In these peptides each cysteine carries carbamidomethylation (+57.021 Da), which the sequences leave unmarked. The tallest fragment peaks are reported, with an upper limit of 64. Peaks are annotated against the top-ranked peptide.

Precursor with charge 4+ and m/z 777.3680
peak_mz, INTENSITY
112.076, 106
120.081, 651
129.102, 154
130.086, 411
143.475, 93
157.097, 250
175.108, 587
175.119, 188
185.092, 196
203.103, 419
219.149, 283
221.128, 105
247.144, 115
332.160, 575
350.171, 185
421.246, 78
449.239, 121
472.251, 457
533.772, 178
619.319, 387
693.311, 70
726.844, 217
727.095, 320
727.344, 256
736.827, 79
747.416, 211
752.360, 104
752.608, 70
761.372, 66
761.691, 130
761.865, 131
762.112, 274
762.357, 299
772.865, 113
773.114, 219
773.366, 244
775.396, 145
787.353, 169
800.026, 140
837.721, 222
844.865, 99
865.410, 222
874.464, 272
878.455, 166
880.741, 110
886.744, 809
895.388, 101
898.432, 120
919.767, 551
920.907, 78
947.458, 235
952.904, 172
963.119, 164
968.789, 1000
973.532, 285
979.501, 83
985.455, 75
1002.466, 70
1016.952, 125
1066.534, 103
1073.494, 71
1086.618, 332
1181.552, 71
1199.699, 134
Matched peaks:
  968.789 y25+++
  886.744 y23+++
  120.081 immonium F
  175.108 a2
  332.160 b3-H2O
  919.767 y24+++
  472.251 y4
  203.103 b2
  619.319 y5
  727.095 y25++++ iso1
  219.149 FV-CO internal
  727.344 y25++++ iso2
  773.366 p-NH3++++ iso1
  837.721 y22+++
  773.114 p-NH3++++
  726.844 y25++++
  747.416 y6
  185.092 b2-H2O
  175.119 y1
  350.171 b3
  533.772 y9++
  952.904 y17++
  787.353 y14++
  878.455 y7
  800.026 y21+++
  761.691 y20+++
  1016.952 y18++
  449.239 b4
  247.144 FV internal
  772.865 p-H2O++++
  1066.534 y9
  895.388 y16++
  844.865 y15++
  979.501 y8
  736.827 y13++
  920.907 y17-CH4SO++
  421.246 a4
  1181.552 y10
  1073.494 y19++
  1002.466 y26+++
  693.311 y12++
  761.372 p-CH4SO++++
Peptide: TTFVFLDHLKDTDTSGM[Oxidation]DSTMKFPAER (very strong, 99%)
PTMs: oxidation on M17 | Molecular formula: C135H208N34O46S2 | Monoisotopic mass: 3105.4423 Da | Mass error: +0.2 ppm | Bond coverage: 23 of 26 | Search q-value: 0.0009 | From protein: Chromosome condensation protein dpy-27 (dpy-27, P48996) | Position in protein: 675-701 | Order taken from the database: G16-M17, P24-E26

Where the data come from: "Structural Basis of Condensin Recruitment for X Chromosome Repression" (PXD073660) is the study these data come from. The sample analysed here came from Caenorhabditis elegans. Sample conditions: treatment: BS3 cross-linking; dose: 0.5 mM BS3; extract: in-gel trypsin digest of cross-linked bands. Proteins were cut into peptides with trypsin. Data acquired on Orbitrap Ascend.